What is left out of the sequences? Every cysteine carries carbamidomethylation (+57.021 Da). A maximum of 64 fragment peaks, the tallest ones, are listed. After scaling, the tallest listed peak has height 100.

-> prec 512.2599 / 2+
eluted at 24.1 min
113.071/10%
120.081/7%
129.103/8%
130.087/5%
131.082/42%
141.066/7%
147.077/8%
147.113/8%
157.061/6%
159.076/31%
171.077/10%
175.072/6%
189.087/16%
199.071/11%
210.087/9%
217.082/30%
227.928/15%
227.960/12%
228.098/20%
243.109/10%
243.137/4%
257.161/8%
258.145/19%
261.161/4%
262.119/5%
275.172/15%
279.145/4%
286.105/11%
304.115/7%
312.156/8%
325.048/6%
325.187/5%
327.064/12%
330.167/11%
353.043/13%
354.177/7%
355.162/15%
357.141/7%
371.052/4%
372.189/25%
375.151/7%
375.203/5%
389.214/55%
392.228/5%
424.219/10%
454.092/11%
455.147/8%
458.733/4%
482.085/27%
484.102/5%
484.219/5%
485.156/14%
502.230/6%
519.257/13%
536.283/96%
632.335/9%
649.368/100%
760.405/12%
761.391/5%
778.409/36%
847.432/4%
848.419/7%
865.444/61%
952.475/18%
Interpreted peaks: 649.368 y5; 536.283 y4; 865.444 y7; 389.214 y3; 131.082 a2; 778.409 y6; 159.076 b2; 217.082 internal SE; 372.189 y3-NH3; 228.098 b3-H2O; 258.145 y2-NH3; 952.475 y8; 189.087 internal SE-CO; 275.172 y2; 519.257 y4-NH3; 760.405 y6-H2O; 330.167 internal SEL; 199.071 internal SE-H2O; 286.105 internal SSE-H2O; 243.109 internal NQ; 424.219 y7-H2O 2+; 632.335 y5-NH3; 257.161 y2-H2O; 129.103 y1-H2O; 312.156 internal SEL-H2O; 147.077 internal SS-CO; 147.113 y1; 357.141 b4-H2O; 304.115 internal SSE; 120.081 imm. F; 848.419 y7-NH3; 141.066 b2-H2O; 375.151 b4; 157.061 internal SS-H2O; 175.072 internal SS; 325.187 y5 2+; 761.391 y6-NH3; 130.087 y1-NH3; 262.119 internal FN; 375.203 internal LFN; 261.161 internal LF; 847.432 y7-H2O; 243.137 internal EL
First choice: ASSELFNQK (99%)
Modified residues: none; Precursor error: +1.9 ppm; Share of listed intensity explained: 80%; Bond coverage: 8 of 8; Precursor neutral mass: 1022.505 Da; Residues the ladder does not order: none

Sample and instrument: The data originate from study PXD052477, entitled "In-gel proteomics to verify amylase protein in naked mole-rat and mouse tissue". Species listed for the study: Mus musculus and Heterocephalus glaber. Sample conditions: extract: in-gel tryptic digest. Digestion enzyme: trypsin. Which instrument and fragmentation? Orbitrap Exploris 480 and HCD.